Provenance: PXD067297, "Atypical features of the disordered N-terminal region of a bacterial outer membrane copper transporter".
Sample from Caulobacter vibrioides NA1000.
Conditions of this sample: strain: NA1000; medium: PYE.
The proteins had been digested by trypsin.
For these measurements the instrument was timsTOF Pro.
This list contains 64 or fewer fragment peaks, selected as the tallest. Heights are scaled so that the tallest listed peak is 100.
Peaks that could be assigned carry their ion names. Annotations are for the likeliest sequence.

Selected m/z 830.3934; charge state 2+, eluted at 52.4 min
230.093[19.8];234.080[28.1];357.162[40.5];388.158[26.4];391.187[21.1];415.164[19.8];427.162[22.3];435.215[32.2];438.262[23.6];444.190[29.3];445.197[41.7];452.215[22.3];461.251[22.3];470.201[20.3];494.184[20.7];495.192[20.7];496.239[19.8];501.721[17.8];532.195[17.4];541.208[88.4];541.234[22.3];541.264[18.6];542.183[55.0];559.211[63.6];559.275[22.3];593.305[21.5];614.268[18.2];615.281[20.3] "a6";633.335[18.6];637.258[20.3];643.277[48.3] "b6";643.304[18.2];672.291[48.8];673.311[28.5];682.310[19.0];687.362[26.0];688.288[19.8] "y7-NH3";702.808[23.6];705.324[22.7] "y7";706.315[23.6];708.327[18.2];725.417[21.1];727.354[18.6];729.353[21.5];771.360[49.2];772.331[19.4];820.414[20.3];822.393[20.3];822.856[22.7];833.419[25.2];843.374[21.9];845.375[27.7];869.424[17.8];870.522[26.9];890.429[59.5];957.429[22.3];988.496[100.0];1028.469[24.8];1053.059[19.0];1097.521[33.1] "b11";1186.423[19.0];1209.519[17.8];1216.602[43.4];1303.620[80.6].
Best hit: LDPDMAQAIAAMGQVE (confidence 55%) or other (confidence 45%)
Neutral mass: 1658.772 Da